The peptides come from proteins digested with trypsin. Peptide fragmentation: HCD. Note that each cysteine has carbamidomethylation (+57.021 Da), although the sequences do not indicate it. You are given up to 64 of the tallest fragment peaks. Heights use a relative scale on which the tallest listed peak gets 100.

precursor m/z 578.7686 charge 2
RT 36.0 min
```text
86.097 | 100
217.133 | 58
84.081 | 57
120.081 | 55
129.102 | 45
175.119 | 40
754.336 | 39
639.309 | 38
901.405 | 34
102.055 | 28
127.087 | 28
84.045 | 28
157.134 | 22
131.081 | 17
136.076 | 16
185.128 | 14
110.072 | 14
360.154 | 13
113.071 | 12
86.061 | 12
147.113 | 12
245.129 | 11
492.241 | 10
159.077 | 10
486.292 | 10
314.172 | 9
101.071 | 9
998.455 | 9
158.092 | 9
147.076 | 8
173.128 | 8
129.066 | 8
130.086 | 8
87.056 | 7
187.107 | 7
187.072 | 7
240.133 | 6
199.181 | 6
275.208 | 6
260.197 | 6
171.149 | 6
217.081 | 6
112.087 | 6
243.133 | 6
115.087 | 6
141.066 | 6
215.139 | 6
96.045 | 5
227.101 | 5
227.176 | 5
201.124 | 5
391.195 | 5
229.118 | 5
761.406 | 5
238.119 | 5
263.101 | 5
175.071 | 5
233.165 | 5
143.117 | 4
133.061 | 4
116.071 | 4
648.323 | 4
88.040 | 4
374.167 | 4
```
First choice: GTPFDFTSER
P(correct): 99%
Calculated monoisotopic mass: 1155.5197 Da; Matched intensity: 38%; Observed mass: 1155.523 Da; Order taken from the database: G1-T2, S8-E9
Peak labels:
```text
86.097 | 100 [unassigned]
217.133 | 58 [unassigned]
84.081 | 57 [unassigned]
120.081 | 55 [immonium F]
129.102 | 45 [unassigned]
175.119 | 40 [y1]
754.336 | 39 [y6]
639.309 | 38 [y5]
901.405 | 34 [y7]
102.055 | 28 [immonium E]
127.087 | 28 [unassigned]
84.045 | 28 [immonium E-H2O]
157.134 | 22 [unassigned]
131.081 | 17 [a2]
136.076 | 16 [unassigned]
185.128 | 14 [unassigned]
110.072 | 14 [unassigned]
360.154 | 13 [int(PFD)]
113.071 | 12 [unassigned]
86.061 | 12 [unassigned]
147.113 | 12 [unassigned]
245.129 | 11 [unassigned]
492.241 | 10 [y4]
159.077 | 10 [b2]
486.292 | 10 [unassigned]
314.172 | 9 [unassigned]
101.071 | 9 [unassigned]
998.455 | 9 [y8]
158.092 | 9 [y1-NH3]
147.076 | 8 [unassigned]
173.128 | 8 [unassigned]
129.066 | 8 [unassigned]
130.086 | 8 [unassigned]
87.056 | 7 [unassigned]
187.107 | 7 [unassigned]
187.072 | 7 [unassigned]
240.133 | 6 [unassigned]
199.181 | 6 [unassigned]
275.208 | 6 [unassigned]
260.197 | 6 [unassigned]
171.149 | 6 [unassigned]
217.081 | 6 [unassigned]
112.087 | 6 [immonium R-NH3]
243.133 | 6 [unassigned]
115.087 | 6 [unassigned]
141.066 | 6 [b2-H2O]
215.139 | 6 [unassigned]
96.045 | 5 [unassigned]
227.101 | 5 [unassigned]
227.176 | 5 [unassigned]
201.124 | 5 [unassigned]
391.195 | 5 [y3]
229.118 | 5 [unassigned]
761.406 | 5 [unassigned]
238.119 | 5 [b3-H2O]
263.101 | 5 [unassigned]
175.071 | 5 [unassigned]
233.165 | 5 [unassigned]
143.117 | 4 [unassigned]
133.061 | 4 [unassigned]
116.071 | 4 [unassigned]
648.323 | 4 [unassigned]
88.040 | 4 [immonium D]
374.167 | 4 [y3-NH3]
```